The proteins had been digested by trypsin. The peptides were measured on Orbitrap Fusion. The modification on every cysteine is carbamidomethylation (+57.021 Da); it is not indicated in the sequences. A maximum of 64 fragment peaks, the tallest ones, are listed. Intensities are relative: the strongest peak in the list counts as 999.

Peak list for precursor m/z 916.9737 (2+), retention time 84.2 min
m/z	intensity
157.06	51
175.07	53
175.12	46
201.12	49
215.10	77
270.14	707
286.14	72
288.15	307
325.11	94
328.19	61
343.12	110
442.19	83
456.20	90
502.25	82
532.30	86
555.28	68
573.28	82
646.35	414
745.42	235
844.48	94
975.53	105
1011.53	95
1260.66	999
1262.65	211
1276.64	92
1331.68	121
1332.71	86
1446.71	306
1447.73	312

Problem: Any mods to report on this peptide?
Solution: No, none to report.

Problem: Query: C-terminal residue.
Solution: Lysine [K].

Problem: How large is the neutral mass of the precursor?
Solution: Neutral mass: 1831.933 Da; formula: (m/z − 1.00728) × 2.

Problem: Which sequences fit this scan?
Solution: SSIVDAPSTMVVNGTQVK 99%

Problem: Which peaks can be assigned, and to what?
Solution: 532.30 (y5) | 646.35 (y6) | 745.42 (y7) | 844.48 (y8) | 975.53 (y9) | 1260.66 (y12) | 1331.68 (y13) | 1446.71 (y14) | 175.07 (b2) | 288.15 (b3) | 502.25 (b5) | 573.28 (b6) | 157.06 (b2-H2O) | 270.14 (b3-H2O) | 555.28 (b6-H2O) | 201.12 (int. SI) | 215.10 (int. VD) | 286.14 (int. VDA) | 328.19 (int. IVD) | 1447.73 (y14 13C)